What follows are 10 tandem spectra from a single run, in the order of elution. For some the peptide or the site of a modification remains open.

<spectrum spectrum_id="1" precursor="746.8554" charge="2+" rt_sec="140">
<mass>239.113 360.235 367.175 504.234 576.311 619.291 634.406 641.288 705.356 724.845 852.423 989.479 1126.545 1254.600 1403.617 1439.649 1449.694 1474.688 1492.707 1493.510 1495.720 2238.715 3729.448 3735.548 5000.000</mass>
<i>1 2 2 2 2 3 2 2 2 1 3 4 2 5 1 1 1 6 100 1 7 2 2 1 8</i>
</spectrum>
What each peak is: {"b2": 239.113, "y3": 360.235, "b3": 367.175, "b4": 504.234, "y5": 576.311, "y10-NH3++": 619.291, "b5": 641.288, "y6": 705.356, "y7": 852.423, "y8": 989.479, "y9": 1126.545, "y10": 1254.600, "parent": 1492.707}
Best hit: THQHHFETDGKR
P(correct): 99%
Other contenders: none

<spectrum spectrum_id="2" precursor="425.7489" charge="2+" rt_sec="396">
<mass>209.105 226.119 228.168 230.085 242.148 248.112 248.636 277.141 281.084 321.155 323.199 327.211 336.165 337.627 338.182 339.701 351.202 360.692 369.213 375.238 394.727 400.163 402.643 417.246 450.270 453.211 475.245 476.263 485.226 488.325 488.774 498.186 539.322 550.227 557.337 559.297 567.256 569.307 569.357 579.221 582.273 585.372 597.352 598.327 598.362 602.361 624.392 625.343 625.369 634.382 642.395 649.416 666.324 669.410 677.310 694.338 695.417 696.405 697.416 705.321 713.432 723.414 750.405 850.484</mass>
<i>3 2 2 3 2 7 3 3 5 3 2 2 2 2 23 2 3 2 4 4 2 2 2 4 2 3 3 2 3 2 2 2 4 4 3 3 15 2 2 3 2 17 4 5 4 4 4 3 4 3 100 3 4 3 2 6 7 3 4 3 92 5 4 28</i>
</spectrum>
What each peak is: {"b2": 209.105, "int(AGP)": 226.119, "b3-H2O": 248.112, "int(GPIT)": 369.213, "y3": 375.238, "b5": 476.263, "y4": 488.325, "b6-H2O": 559.297, "y5": 585.372, "y6-H2O": 624.392, "y6-NH3": 625.369, "y6": 642.395, "y7-H2O": 695.417, "y7-NH3": 696.405, "y7": 713.432}
Best hit: HAGPITVR
P(correct): 99%
Other contenders: none

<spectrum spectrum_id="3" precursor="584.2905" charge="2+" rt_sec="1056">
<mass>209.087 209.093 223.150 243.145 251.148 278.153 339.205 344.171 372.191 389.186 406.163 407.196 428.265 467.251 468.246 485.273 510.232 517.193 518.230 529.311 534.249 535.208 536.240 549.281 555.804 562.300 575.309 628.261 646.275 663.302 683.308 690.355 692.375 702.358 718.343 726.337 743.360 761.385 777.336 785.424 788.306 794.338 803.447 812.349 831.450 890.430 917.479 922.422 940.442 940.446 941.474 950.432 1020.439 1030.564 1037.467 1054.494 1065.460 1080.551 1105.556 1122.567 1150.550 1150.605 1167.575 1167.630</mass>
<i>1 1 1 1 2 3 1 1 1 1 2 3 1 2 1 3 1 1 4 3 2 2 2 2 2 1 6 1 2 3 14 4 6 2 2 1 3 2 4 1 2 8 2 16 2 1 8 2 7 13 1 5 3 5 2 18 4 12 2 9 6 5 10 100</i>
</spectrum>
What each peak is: {"y2": 278.153, "b3-NH3": 339.205, "b6-H2O++": 372.191, "y3-H2O": 389.186, "int(EFE)": 406.163, "y3": 407.196, "b4-NH3": 468.246, "b4": 485.273, "y4-H2O": 518.230, "int(EFEE)": 535.208, "y4": 536.240, "y5": 683.308, "b6": 761.385, "y6-H2O": 794.338, "y6": 812.349, "b7": 890.430, "y7": 940.446, "y8-NH3": 1037.467, "y8": 1054.494, "parent": 1167.575}
Best hit: LNKEFEEMK
P(correct): 99%
Other contenders: none

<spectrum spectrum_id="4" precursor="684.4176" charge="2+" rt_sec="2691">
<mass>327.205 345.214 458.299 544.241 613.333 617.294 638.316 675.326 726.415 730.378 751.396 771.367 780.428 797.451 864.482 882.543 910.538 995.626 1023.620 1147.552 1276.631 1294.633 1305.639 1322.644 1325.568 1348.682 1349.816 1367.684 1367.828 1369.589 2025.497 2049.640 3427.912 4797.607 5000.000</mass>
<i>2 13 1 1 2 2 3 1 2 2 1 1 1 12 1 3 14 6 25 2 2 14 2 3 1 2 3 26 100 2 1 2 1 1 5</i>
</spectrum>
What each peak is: {"y3-H2O": 327.205, "y3": 345.214, "y4": 458.299, "b5": 613.333, "b6": 726.415, "b7-NH3": 780.428, "b7": 797.451, "a8": 882.543, "b8": 910.538, "a9": 995.626, "b9": 1023.620, "parent": 1367.828}
Best hit: RVVEEIAIIPTK
P(correct): 90%
Other contenders: none

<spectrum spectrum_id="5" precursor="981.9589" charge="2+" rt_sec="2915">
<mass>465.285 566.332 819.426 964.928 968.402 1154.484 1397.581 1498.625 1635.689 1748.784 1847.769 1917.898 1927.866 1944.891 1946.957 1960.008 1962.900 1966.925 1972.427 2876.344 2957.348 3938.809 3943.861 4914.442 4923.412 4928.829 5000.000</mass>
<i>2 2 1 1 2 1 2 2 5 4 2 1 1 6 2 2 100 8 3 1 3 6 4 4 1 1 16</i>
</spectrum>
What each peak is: {"b4": 465.285, "b5": 566.332, "y9": 968.402, "y10": 1154.484, "y12": 1397.581, "y13": 1498.625, "y14": 1635.689, "y15": 1748.784, "parent": 1962.900}
Best hit: TIIHTGWWGC(cam)GAYGNNR
P(correct): 90%
Other contenders: none

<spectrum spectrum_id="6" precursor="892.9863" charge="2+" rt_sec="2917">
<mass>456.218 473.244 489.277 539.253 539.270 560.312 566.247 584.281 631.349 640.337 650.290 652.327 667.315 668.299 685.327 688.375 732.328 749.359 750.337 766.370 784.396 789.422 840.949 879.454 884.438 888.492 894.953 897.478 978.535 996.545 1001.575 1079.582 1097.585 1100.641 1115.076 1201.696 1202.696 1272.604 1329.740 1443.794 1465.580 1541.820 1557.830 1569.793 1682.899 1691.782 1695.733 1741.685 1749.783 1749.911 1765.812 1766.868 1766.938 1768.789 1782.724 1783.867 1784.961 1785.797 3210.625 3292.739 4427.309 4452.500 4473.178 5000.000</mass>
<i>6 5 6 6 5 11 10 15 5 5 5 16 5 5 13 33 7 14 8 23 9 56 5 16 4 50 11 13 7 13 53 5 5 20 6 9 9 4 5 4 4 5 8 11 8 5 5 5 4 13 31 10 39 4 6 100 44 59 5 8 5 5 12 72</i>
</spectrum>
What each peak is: {"b4": 456.218, "y5": 489.277, "y6": 560.312, "b5": 584.281, "y7": 631.349, "b6-H2O": 667.315, "b6-NH3": 668.299, "b6": 685.327, "y8": 688.375, "b7": 784.396, "y9": 789.422, "b8-H2O": 879.454, "y10": 888.492, "b8": 897.478, "b9-H2O": 978.535, "b9": 996.545, "y11": 1001.575, "b10-H2O": 1079.582, "b10": 1097.585, "y12": 1100.641, "y13": 1201.696, "y13 isotope": 1202.696, "y14": 1329.740, "y15": 1443.794, "y16": 1557.830, "parent": 1784.961}
Best hit: NLNNQTVIVTGAASGIGR
P(correct): 99%
Other contenders: none

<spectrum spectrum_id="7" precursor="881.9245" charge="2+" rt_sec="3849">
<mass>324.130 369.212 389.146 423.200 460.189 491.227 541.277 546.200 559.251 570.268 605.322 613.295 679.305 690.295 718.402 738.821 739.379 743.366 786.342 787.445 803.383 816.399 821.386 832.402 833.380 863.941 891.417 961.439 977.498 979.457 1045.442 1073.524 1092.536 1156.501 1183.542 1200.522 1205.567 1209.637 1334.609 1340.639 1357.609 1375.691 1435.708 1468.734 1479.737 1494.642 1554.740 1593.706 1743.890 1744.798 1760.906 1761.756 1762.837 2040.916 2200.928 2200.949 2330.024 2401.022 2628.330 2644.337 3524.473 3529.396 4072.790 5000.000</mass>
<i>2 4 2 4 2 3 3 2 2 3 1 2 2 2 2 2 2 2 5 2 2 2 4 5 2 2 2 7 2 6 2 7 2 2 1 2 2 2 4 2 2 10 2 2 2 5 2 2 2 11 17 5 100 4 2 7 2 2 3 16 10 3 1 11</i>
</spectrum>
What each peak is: {"b3": 324.130, "b4": 423.200, "b5": 570.268, "y5": 605.322, "y6": 718.402, "b7": 786.342, "y8": 977.498, "b9": 1045.442, "y9": 1092.536, "y11": 1340.639, "y13": 1554.740, "parent": 1762.837}
Best hit: HADVFTDMQLLDTEK
P(correct): 80%
Other contenders: HADVFTDMQILDTEK (confidence 10%)
I/L variants: identical fragment masses.

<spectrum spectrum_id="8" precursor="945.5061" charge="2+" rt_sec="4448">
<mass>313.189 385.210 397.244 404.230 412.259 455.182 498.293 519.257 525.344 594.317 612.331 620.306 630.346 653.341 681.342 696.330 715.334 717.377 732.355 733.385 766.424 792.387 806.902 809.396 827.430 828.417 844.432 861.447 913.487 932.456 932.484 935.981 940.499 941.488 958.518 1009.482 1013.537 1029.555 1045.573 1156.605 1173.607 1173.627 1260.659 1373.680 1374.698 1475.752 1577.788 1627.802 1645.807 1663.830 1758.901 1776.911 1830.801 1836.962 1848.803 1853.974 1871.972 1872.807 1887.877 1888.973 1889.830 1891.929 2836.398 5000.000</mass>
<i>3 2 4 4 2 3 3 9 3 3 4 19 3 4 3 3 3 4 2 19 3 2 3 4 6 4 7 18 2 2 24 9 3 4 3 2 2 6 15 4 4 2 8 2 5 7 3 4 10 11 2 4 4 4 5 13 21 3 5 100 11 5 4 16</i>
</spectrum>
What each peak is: {"b4-H2O": 397.244, "y3": 404.230, "b5-H2O": 498.293, "y4": 519.257, "b6-H2O": 612.331, "y5": 620.306, "b6": 630.346, "b7": 717.377, "y6": 733.385, "b8-H2O": 827.430, "b8-NH3": 828.417, "y7": 861.447, "y8": 932.484, "b9-NH3": 941.488, "b9": 958.518, "b10": 1029.555, "y9": 1045.573, "y10-NH3": 1156.605, "y10": 1173.627, "y11": 1260.659, "y12": 1374.698, "y13": 1475.752, "y15-H2O": 1645.807, "y15": 1663.830, "y16-H2O": 1758.901, "y16": 1776.911}
Best hit: LLSTTNSQLAQLTDWAK
P(correct): 99%
Other contenders: none
Likely interfering peptide: LAQVLGGEIVSTFDTPDK/2 at m/z 945.50, with b3 313.189, b4 412.259, b5 525.344, y9 1009.482

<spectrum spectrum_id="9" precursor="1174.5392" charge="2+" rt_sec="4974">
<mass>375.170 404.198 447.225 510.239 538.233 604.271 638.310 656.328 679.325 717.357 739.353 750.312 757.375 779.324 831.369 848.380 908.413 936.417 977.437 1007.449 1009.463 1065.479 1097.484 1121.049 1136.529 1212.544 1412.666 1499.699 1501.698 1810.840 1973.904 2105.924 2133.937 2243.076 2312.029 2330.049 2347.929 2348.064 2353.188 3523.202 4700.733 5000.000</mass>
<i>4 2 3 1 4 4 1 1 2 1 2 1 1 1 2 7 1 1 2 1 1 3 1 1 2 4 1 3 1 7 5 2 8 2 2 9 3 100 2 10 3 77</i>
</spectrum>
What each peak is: {"y5": 604.271, "b6-H2O": 638.310, "b6": 656.328, "y6": 717.357, "b7": 757.375, "y7-NH3": 831.369, "y8": 977.437, "y18": 2105.924, "parent": 2348.064}
Best hit: ELGENLTDEELQEMINEADR
P(correct): 90%
Other contenders: none

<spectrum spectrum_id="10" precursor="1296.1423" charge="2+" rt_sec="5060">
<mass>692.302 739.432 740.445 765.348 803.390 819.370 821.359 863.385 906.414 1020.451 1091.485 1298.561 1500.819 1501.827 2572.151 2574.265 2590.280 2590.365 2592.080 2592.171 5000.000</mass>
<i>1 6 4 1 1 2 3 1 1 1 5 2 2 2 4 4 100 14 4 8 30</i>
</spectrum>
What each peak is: {"y7": 739.432, "b7": 819.370, "b8": 906.414, "b9": 1020.451, "b10": 1091.485, "y14": 1500.819, "y14 isotope": 1501.827}
Best hit: MPNVDYVSNAPPSVFAYPPALVDK
P(correct): 60%
Other contenders: none

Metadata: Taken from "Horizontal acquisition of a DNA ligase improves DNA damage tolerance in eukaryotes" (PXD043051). The specimen is from Adineta vaga. Sample details: material: whole animal soluble protein extract. The digestion used trypsin. Source instrument: timsTOF Pro.